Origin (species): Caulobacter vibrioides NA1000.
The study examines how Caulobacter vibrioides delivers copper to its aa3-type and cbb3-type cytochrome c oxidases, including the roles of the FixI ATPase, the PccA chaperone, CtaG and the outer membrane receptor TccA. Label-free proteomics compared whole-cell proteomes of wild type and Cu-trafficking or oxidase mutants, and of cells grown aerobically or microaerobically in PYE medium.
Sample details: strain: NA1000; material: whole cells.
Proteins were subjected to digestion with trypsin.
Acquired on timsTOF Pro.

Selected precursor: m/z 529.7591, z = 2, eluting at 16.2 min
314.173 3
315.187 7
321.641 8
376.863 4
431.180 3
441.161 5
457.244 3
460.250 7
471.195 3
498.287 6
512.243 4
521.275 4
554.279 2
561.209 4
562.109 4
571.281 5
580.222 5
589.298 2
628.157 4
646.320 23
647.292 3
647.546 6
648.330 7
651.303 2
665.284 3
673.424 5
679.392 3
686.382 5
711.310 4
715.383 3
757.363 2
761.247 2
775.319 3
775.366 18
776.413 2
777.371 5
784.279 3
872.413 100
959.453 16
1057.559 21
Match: VSPEGQ[+0.9840]EGVR - high, 98%
Precursor mass error: -0.3 ppm | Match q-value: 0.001 | From protein: Methylglutaconyl-CoA hydratase (CCNA_02251, A0A0H3CA75) | Species: Caulobacter vibrioides | Neutral mass: 1057.504 Da | Residues whose order the peaks leave open: E7-R10
Labelled peaks: 460.250 (y4) | 571.281 (y5-H2O) | 589.298 (y5) | 646.320 (y6) | 757.363 (y7-H2O) | 775.366 (y7) | 872.413 (y8) | 959.453 (y9)